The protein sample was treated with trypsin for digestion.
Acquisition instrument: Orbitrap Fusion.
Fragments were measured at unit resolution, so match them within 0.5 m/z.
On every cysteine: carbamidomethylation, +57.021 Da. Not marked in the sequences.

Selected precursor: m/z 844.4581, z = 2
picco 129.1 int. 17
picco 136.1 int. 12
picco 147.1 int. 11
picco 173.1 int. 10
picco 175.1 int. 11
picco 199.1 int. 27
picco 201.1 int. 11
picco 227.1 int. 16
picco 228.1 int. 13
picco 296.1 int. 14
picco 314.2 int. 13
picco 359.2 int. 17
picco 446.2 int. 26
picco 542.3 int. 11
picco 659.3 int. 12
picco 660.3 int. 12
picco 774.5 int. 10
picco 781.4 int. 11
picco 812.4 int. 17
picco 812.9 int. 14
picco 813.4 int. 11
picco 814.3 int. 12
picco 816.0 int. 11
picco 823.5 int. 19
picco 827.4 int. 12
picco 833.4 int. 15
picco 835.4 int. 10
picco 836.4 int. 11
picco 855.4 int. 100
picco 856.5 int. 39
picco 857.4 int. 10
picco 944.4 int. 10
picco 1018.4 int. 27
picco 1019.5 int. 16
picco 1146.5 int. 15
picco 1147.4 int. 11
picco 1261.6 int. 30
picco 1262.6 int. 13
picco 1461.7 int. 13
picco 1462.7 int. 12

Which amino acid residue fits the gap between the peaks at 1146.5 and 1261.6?
The gap comes to 115.1. The residue that fits is aspartate (D), residue mass 115.0.

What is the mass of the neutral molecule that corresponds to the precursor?
(m/z − 1.00728) × 2 = 1686.902 Da.

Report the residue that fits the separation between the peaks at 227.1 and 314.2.
A gap of 87.1 fits serine (S), residue mass 87.0.

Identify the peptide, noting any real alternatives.
IISIDQYPVNVSPSR (secure, 99%)

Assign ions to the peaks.
immonium Y = 136.1, y1 = 175.1, a2 = 199.1, b2 = 227.1, b3-H2O = 296.1, b3 = 314.2, y3 = 359.2, y4 = 446.2, b5 = 542.3, y6 = 659.3, b7 = 833.4, precursor-H2O++ = 835.4, precursor-NH3++ = 836.4, y8 = 855.4, y8 isotope = 856.5, y9 = 1018.4, y9 isotope = 1019.5, y10 = 1146.5, y10 isotope = 1147.4, y11 = 1261.6, y11 isotope = 1262.6, y13 = 1461.7, y13 isotope = 1462.7

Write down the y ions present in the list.
y1, y3, y4, y6, y8, y9, y10, y11 and y13.